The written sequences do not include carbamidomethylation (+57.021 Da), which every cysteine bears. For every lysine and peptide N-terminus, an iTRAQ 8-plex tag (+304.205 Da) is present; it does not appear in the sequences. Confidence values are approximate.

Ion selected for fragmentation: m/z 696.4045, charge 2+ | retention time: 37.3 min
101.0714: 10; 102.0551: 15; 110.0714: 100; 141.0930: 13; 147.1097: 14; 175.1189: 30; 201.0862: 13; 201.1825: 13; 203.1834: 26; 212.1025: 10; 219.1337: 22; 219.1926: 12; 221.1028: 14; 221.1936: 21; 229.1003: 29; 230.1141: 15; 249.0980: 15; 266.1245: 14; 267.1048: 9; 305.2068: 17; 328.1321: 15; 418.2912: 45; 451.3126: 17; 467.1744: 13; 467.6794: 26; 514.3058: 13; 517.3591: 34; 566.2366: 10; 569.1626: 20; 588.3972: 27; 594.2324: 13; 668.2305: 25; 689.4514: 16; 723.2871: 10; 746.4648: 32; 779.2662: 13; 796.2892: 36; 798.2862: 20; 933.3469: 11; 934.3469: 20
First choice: LVATGPTTQTV
Estimated probability: 99%
Theoretical neutral mass: 1390.7974 Da | Cleavages seen: 6 of 10 | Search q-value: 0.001 | Termini: one end was not made by the enzyme | Order not fixed by the main ion series: P6-Q9, T10-V11
Assigned peaks: 101.0714 Imm-Q; 219.1337 y2; 418.2912 b1; 517.3591 b2; 588.3972 b3; 689.4514 b4; 746.4648 b5

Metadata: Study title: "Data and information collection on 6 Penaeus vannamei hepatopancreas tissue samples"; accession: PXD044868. This sample is of Penaeus vannamei origin. Proteolysis was carried out with trypsin. The mass spectrometer was Q Exactive HF.